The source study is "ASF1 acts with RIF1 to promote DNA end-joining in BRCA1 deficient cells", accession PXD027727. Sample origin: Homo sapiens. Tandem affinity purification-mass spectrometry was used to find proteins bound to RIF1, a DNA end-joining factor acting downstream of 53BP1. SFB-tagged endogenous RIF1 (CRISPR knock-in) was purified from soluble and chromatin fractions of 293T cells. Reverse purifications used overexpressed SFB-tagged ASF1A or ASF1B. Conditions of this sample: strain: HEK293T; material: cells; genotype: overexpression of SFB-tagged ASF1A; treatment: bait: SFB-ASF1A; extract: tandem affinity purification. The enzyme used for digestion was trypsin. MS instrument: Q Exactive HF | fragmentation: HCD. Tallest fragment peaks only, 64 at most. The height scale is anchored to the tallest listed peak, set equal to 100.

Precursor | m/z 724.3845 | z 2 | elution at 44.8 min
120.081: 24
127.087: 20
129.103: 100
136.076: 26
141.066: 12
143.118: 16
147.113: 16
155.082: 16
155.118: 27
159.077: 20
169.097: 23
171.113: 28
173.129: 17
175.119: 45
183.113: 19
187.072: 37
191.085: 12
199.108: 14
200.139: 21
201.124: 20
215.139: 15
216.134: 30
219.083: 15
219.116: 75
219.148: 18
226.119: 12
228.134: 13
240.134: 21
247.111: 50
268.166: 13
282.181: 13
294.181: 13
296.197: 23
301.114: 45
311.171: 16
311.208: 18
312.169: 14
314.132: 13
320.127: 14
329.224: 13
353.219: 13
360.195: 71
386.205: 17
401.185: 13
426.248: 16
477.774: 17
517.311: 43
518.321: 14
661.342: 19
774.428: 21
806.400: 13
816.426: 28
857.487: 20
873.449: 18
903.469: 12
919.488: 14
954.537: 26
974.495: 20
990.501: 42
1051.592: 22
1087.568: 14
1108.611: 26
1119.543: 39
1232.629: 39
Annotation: 175.119 y1+ +R | 661.342 y6+ | 774.428 y7+ +L | 903.469 y8+ +E | 990.501 y9+ +S | 1119.543 y10+ +E | 1232.629 y11+ +L | 216.134 b2+ +SK | 312.169 y3-NH3+ | 199.108 b2-NH3+ | 311.208 b3-H2O+ | 120.081 F immonium
Peptide call: SKLESELANFGPR
Estimated confidence: 0.99
Modifications: none; Mass error: +5.4 ppm; Cleavages seen: 7 of 12; Source protein: Structural maintenance of chromosomes protein 1A (SMC1A, Q14683); Protein positions: 735-747; Taxon: Homo sapiens; Neutral mass: 1446.754 Da; Order not fixed by the main ion series: S1-K2, A8-P12